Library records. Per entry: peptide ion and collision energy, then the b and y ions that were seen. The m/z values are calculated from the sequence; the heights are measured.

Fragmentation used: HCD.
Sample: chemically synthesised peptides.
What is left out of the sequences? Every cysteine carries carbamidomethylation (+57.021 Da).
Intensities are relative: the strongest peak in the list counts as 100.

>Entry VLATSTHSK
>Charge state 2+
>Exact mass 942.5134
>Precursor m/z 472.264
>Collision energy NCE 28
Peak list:
• m/z 147.113 relInt 95 annotation y1
• m/z 213.160 relInt 34 annotation b2
• m/z 422.730 relInt 30 annotation y8++
• m/z 660.331 relInt 24 annotation y6
• m/z 731.368 relInt 100 annotation y7
• m/z 844.452 relInt 21 annotation y8

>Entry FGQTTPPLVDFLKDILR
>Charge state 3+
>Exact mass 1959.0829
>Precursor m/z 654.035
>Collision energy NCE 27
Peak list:
• m/z 175.119 relInt 1 annotation y1
• m/z 205.097 relInt 4 annotation b2
• m/z 322.708 relInt 1 annotation y5++
• m/z 333.156 relInt 8 annotation b3
• m/z 401.287 relInt 2 annotation y3
• m/z 434.203 relInt 3 annotation b4
• m/z 452.784 relInt 1 annotation y7++
• m/z 510.298 relInt 4 annotation y8++
• m/z 516.314 relInt 1 annotation y4
• m/z 535.251 relInt 3 annotation b5
• m/z 559.832 relInt 3 annotation y9++
• m/z 616.374 relInt 2 annotation y10++
• m/z 644.409 relInt 2 annotation y5
• m/z 664.900 relInt 7 annotation y11++
• m/z 713.427 relInt 100 annotation y12++
• m/z 757.493 relInt 1 annotation y6
• m/z 763.951 relInt 20 annotation y13++
• m/z 814.475 relInt 16 annotation y14++
• m/z 878.504 relInt 1 annotation y15++
• m/z 904.561 relInt 1 annotation y7
• m/z 907.015 relInt 5 annotation y16++
• m/z 1019.588 relInt 2 annotation y8
• m/z 1118.657 relInt 3 annotation y9
• m/z 1231.741 relInt 1 annotation y10
• m/z 1328.794 relInt 2 annotation y11
• m/z 1425.846 relInt 1 annotation y12

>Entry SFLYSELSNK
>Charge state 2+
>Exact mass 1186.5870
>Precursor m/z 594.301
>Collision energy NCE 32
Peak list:
• m/z 147.113 relInt 7 annotation y1
• m/z 235.108 relInt 100 annotation b2
• m/z 261.156 relInt 16 annotation y2
• m/z 348.188 relInt 48 annotation y3
• m/z 348.192 relInt 48 annotation b3
• m/z 420.709 relInt 1 annotation y7++
• m/z 461.272 relInt 18 annotation y4
• m/z 477.251 relInt 1 annotation y8++
• m/z 511.255 relInt 1 annotation b4
• m/z 590.314 relInt 11 annotation y5
• m/z 677.346 relInt 63 annotation y6
• m/z 727.330 relInt 1 annotation b6
• m/z 840.410 relInt 84 annotation y7
• m/z 840.414 relInt 84 annotation b7
• m/z 953.494 relInt 62 annotation y8
• m/z 1100.562 relInt 1 annotation y9

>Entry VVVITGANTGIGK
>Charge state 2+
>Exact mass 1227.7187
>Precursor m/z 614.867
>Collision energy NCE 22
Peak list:
• m/z 147.113 relInt 2 annotation y1
• m/z 199.144 relInt 100 annotation b2
• m/z 204.134 relInt 20 annotation y2
• m/z 298.213 relInt 97 annotation b3
• m/z 317.218 relInt 3 annotation y3
• m/z 374.240 relInt 4 annotation y4
• m/z 409.722 relInt 6 annotation y9++
• m/z 411.297 relInt 32 annotation b4
• m/z 466.264 relInt 8 annotation y10++
• m/z 475.287 relInt 4 annotation y5
• m/z 512.344 relInt 25 annotation b5
• m/z 515.798 relInt 41 annotation y11++
• m/z 565.332 relInt 3 annotation y12++
• m/z 569.366 relInt 3 annotation b6
• m/z 589.330 relInt 8 annotation y6
• m/z 640.403 relInt 3 annotation b7
• m/z 660.367 relInt 10 annotation y7
• m/z 717.389 relInt 62 annotation y8
• m/z 754.446 relInt 1 annotation b8
• m/z 818.437 relInt 88 annotation y9
• m/z 855.493 relInt 1 annotation b9
• m/z 912.515 relInt 1 annotation b10
• m/z 931.521 relInt 47 annotation y10
• m/z 1025.599 relInt 4 annotation b11
• m/z 1030.589 relInt 47 annotation y11
• m/z 1082.620 relInt 1 annotation b12
• m/z 1129.658 relInt 1 annotation y12

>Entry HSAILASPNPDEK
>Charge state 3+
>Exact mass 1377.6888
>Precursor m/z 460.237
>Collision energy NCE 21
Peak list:
• m/z 147.113 relInt 2 annotation y1
• m/z 225.098 relInt 2 annotation b2
• m/z 244.621 relInt 2 annotation y4++
• m/z 261.655 relInt 5 annotation b5++
• m/z 276.155 relInt 15 annotation y2
• m/z 296.135 relInt 3 annotation b3
• m/z 297.174 relInt 18 annotation b6++
• m/z 301.643 relInt 1 annotation y5++
• m/z 340.690 relInt 16 annotation b7++
• m/z 350.169 relInt 100 annotation y6++
• m/z 393.685 relInt 29 annotation y7++
• m/z 409.219 relInt 34 annotation b4
• m/z 429.204 relInt 1 annotation y8++
• m/z 446.238 relInt 1 annotation b9++
• m/z 485.746 relInt 1 annotation y9++
• m/z 488.235 relInt 28 annotation y4
• m/z 522.303 relInt 49 annotation b5
• m/z 542.288 relInt 1 annotation y10++
• m/z 552.278 relInt 1 annotation b11++
• m/z 593.341 relInt 60 annotation b6
• m/z 602.278 relInt 10 annotation y5
• m/z 680.373 relInt 30 annotation b7
• m/z 699.331 relInt 82 annotation y6
• m/z 777.425 relInt 1 annotation b8
• m/z 786.363 relInt 22 annotation y7
• m/z 857.400 relInt 10 annotation y8
• m/z 891.468 relInt 1 annotation b9

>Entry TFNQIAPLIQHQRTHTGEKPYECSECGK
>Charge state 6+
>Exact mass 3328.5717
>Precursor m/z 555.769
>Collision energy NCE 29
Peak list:
• m/z 147.113 relInt 7 annotation y1
• m/z 204.134 relInt 7 annotation y2
• m/z 249.123 relInt 20 annotation b2
• m/z 363.166 relInt 13 annotation b3
• m/z 364.165 relInt 13 annotation y3
• m/z 370.639 relInt 2 annotation y6++
• m/z 491.225 relInt 100 annotation b4
• m/z 493.208 relInt 5 annotation y4
• m/z 565.218 relInt 18 annotation y9++
• m/z 580.240 relInt 7 annotation y5
• m/z 604.309 relInt 49 annotation b5
• m/z 629.266 relInt 3 annotation y10++
• m/z 646.953 relInt 5 annotation y16+++
• m/z 648.678 relInt 22 annotation b17+++
• m/z 675.346 relInt 9 annotation b6
• m/z 689.639 relInt 11 annotation y17+++
• m/z 735.325 relInt 16 annotation y18+++
• m/z 740.270 relInt 9 annotation y6
• m/z 772.821 relInt 4 annotation y13++
• m/z 778.011 relInt 16 annotation y19+++
• m/z 815.706 relInt 27 annotation y20+++
• m/z 853.401 relInt 13 annotation y21+++
• m/z 869.313 relInt 6 annotation y7
• m/z 1032.376 relInt 3 annotation y8
• m/z 1129.429 relInt 7 annotation y9

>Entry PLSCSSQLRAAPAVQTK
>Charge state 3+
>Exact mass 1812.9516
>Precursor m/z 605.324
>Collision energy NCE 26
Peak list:
• m/z 147.113 relInt 1 annotation y1
• m/z 211.144 relInt 15 annotation b2
• m/z 248.160 relInt 3 annotation y2
• m/z 298.176 relInt 3 annotation b3
• m/z 376.219 relInt 1 annotation y3
• m/z 458.207 relInt 1 annotation b4
• m/z 515.261 relInt 1 annotation b9++
• m/z 550.779 relInt 1 annotation b10++
• m/z 586.298 relInt 4 annotation b11++
• m/z 635.367 relInt 2 annotation y12++
• m/z 643.377 relInt 4 annotation y6
• m/z 670.343 relInt 4 annotation b13++
• m/z 678.883 relInt 6 annotation y13++
• m/z 719.877 relInt 3 annotation b14++
• m/z 758.899 relInt 11 annotation y14++
• m/z 783.906 relInt 3 annotation b15++
• m/z 785.452 relInt 1 annotation y8
• m/z 802.415 relInt 100 annotation y15++
• m/z 834.430 relInt 1 annotation b16++
• m/z 858.957 relInt 24 annotation y16++
• m/z 1171.589 relInt 1 annotation b11

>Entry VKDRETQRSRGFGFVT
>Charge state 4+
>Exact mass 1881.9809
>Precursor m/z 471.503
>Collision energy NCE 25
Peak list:
• m/z 120.066 relInt 22 annotation y1
• m/z 219.134 relInt 1 annotation y2
• m/z 506.603 relInt 2 annotation b13+++
• m/z 507.278 relInt 1 annotation b8++
• m/z 514.271 relInt 1 annotation y13+++
• m/z 552.613 relInt 3 annotation y14+++
• m/z 555.625 relInt 57 annotation b14+++
• m/z 588.648 relInt 100 annotation b15+++
• m/z 595.311 relInt 5 annotation y15+++
• m/z 628.331 relInt 1 annotation y11++
• m/z 628.341 relInt 1 annotation b5
• m/z 759.400 relInt 1 annotation b13++
• m/z 832.934 relInt 2 annotation b14++

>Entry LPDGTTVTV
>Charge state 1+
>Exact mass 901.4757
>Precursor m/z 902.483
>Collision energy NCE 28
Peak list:
• m/z 211.144 relInt 10 annotation b2
• m/z 219.134 relInt 10 annotation y2
• m/z 318.202 relInt 2 annotation y3
• m/z 326.171 relInt 11 annotation b3
• m/z 383.193 relInt 11 annotation b4
• m/z 419.250 relInt 1 annotation y4
• m/z 484.240 relInt 37 annotation b5
• m/z 520.298 relInt 2 annotation y5
• m/z 577.319 relInt 2 annotation y6
• m/z 585.288 relInt 48 annotation b6
• m/z 684.356 relInt 100 annotation b7
• m/z 692.346 relInt 2 annotation y7
• m/z 785.404 relInt 41 annotation b8
• m/z 789.399 relInt 47 annotation y8